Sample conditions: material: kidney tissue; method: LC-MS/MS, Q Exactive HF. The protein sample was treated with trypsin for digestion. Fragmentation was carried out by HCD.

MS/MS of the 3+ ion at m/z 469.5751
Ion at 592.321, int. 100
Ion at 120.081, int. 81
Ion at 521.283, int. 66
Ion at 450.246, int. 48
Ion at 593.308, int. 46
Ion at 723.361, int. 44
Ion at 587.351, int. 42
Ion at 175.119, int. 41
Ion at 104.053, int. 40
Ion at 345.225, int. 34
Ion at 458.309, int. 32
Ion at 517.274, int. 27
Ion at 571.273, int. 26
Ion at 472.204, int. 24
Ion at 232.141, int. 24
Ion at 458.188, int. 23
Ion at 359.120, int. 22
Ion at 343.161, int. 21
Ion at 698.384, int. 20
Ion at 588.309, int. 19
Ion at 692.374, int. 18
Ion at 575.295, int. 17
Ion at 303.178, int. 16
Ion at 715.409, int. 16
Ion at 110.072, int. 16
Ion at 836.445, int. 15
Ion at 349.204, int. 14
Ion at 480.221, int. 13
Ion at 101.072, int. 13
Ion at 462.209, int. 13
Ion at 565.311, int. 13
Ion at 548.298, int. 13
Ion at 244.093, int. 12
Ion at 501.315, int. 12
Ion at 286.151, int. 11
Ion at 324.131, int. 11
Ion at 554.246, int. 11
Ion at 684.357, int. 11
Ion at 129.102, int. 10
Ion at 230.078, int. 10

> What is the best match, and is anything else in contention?
IDNEVLMAAFQR
Confidence in the match: 0.99

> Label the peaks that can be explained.
592.321 is y5+; 120.081 is imm. F; 521.283 is y4+; 450.246 is y3+; 723.361 is y6+; 175.119 is y1+; 104.053 is imm. M; 571.273 is b5+; 472.204 is b4+; 458.188 is int(DNEV); 359.120 is int(DNE); 343.161 is b3+; 575.295 is y5-NH3+; 303.178 is y2+; 836.445 is y7+; 101.072 is imm. Q; 244.093 is int(NE); 286.151 is y2-NH3+; 554.246 is b5-NH3+; 684.357 is b6+; 230.078 is int(DN)

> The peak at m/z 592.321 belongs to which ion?
The peak at m/z 592.321 belongs to y5+, i.e. the last 5 residues (AAFQR), charge 1+.

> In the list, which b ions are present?
b3, b4, b5 and b6.